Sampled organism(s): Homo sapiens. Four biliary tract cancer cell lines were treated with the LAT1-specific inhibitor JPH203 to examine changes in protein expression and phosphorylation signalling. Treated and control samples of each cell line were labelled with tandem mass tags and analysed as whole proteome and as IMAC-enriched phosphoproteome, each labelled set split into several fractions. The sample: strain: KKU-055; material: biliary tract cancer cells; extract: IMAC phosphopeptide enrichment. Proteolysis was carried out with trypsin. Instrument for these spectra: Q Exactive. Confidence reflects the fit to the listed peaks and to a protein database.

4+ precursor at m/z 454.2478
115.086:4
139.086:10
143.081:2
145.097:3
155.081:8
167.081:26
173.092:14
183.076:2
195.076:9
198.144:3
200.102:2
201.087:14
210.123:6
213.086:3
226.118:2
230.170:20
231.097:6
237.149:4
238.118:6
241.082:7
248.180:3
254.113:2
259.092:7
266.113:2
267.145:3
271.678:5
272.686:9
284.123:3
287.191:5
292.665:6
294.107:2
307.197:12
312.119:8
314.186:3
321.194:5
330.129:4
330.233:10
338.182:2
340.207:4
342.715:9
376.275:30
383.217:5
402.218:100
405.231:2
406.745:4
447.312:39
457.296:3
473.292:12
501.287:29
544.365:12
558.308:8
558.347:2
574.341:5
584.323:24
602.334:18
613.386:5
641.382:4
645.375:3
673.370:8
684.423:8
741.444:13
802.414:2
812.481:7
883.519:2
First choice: (tmt)-GDVTAEEAAGAS(-h2o)PAK(tmt)
How sure: fairly high
Modifications: a TMT 6/10/11-plex tag on the N-terminus, dehydration on S12 and a TMT 6/10/11-plex tag on K15
Calculated monoisotopic mass: 1812.9623 Da
Matched intensity: 83%
Protein's organism: Homo sapiens
Neutral mass: 1812.962 Da
Interpreted peaks: 376.275 y1 +K(tmt), 447.312 y2 +A, 544.365 y3 +P, 272.686 y3(2+), 613.386 y4 +S(-h2o), 307.197 y4(2+), 684.423 y5 +A, 342.715 y5(2+), 741.444 y6 +G, 812.481 y7 +A, 406.745 y7(2+), 883.519 y8 +A, 287.191 b1 +(tmt)-G, 402.218 b2 +D, 501.287 b3 +V, 602.334 b4 +T, 673.370 b5 +A, 802.414 b6 +E, 584.323 b4-H2O, 473.292 a3, 574.341 a4, 645.375 a5, 115.086 int. AA-CO, 139.086 int. S(-h2o)P-CO, 143.081 int. AA, 145.097 int. TA-CO, 155.081 int. TA-H2O, 167.081 int. S(-h2o)P, 173.092 int. TA, 183.076 int. AE-H2O, 200.102 int. AAG, 201.087 int. AE, 231.097 int. EE-CO, 238.118 int. AS(-h2o)P, 241.082 int. EE-H2O, 259.092 int. EE, 312.119 int. AEE-H2O, 330.129 int. AEE, 230.170 tag ion